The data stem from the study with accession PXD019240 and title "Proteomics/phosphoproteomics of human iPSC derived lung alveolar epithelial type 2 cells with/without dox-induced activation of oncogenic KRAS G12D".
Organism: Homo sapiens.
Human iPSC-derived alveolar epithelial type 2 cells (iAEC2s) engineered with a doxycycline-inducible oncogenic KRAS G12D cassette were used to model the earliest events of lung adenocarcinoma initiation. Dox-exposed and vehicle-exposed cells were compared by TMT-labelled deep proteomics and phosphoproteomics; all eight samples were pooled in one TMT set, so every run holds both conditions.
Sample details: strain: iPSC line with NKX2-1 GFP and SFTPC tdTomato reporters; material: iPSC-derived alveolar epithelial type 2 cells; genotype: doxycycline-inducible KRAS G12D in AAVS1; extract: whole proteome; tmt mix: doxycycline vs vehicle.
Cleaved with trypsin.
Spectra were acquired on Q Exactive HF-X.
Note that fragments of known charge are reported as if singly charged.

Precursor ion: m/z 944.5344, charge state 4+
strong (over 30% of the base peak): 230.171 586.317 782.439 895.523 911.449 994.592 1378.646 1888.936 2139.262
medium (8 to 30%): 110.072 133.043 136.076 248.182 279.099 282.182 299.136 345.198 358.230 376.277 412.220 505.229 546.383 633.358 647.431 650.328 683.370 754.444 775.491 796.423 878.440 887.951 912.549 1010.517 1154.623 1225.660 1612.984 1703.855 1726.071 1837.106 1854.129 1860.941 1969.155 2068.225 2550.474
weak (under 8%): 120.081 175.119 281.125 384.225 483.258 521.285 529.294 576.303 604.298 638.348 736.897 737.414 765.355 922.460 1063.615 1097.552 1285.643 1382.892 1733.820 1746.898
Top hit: [TMT6plex]-QGNGPVLVC[Carbamidomethyl]APSNIAVDQLTEK[TMT6plex]IHQTGLK[TMT6plex] [confident]
Modified residues: a TMT 6/10/11-plex tag on the N-terminus, carbamidomethylation on C9, a TMT 6/10/11-plex tag on K22 and a TMT 6/10/11-plex tag on K29
Chemical formula: C157[13C]12H283N42[15N]3O49S
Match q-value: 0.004
From protein: Regulator of nonsense transcripts 1 (UPF1, Q92900)
Residues: 523-551
Taxon: Homo sapiens
Residues whose order the peaks leave open: G2-N3, P11-I14, T20-E21, K22-I23, G27-L28
Fragment assignments: imm(H) at 110.072; imm(C(cam)) at 133.043; tag ion at 230.171; int PSN-H2O at 281.125; int PSN at 299.136; b1 at 358.230; y1 at 376.277; int PSNI at 412.220; int PSNIA at 483.258; b3 at 529.294; y3 at 546.383; b4 at 586.317; y4 at 647.431; b5 at 683.370; a6 at 754.444; y5 at 775.491; b6 at 782.439; b7 at 895.523; y6 at 912.549; b8 at 994.592; b9 at 1154.623; b10 at 1225.660; y8 at 1382.892; y10 at 1612.984; y11 at 1726.071; y12-NH3 at 1837.106; y12 at 1854.129; y13 at 1969.155; y14 at 2068.225; y15 at 2139.262; y19 at 2550.474